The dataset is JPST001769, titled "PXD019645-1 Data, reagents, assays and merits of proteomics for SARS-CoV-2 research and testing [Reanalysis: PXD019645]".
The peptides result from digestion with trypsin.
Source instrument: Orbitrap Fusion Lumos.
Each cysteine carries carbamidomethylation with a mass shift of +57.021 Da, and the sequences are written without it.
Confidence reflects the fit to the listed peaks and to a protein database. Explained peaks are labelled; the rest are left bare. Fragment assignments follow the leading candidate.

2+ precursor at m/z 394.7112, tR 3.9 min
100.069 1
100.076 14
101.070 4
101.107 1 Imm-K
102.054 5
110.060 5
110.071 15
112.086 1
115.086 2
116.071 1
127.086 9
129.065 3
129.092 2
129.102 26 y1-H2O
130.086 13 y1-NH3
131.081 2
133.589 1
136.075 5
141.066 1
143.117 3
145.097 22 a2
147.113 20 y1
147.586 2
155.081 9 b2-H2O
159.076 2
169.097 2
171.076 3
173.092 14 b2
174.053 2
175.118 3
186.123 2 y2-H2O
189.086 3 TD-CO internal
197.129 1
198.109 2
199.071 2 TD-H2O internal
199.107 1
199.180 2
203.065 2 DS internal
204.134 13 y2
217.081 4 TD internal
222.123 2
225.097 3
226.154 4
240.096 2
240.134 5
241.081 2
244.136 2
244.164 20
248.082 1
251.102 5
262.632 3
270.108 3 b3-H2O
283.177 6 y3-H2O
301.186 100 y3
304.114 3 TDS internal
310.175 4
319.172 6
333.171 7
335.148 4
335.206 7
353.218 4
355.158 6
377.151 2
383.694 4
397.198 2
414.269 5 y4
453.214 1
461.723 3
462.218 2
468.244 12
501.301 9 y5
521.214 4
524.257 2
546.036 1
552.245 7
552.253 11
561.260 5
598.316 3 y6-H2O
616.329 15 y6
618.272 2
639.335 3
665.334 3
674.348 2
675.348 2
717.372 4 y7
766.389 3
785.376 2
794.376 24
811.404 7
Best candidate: ATDSLPGK (high)
Mods: none | Molecular formula: C33H57N9O13 | Calculated mass: 787.4076 Da | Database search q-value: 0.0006 | Neutral mass: 787.408 Da